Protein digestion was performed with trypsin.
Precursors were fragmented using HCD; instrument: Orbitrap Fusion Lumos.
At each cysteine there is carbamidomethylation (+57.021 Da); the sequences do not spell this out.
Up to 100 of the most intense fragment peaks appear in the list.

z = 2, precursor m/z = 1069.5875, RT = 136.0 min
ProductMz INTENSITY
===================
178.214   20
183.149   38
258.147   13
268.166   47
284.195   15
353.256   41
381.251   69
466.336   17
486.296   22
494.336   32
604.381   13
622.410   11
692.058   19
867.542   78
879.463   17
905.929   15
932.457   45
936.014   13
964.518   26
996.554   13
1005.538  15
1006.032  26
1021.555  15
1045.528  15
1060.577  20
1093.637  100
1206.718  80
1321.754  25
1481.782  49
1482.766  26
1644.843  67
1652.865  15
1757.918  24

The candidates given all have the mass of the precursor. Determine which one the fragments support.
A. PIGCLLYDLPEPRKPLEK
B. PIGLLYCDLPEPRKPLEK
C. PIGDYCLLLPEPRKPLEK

The answer is B. Totals of matched b and y ions: 12 for A, 18 for B and 11 for C.

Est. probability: 0.99
Fragment ions: 486.30 y4, 867.54 y7, 1093.64 y9, 1206.72 y10, 1321.75 y11, 1481.78 y12, 1644.84 y13, 1757.92 y14, 879.46 y14 2+, 936.01 y15 2+, 964.52 y16 2+, 268.17 b3, 381.25 b4, 494.34 b5, 932.46 b8, 1045.53 b9, 1652.87 b14, 996.55 b17 2+, 258.15 y2-H2O, 183.15 a2, 353.26 a4, 466.34 a5, 1060.58 precursor-H2O 2+, 284.20 internal-IGL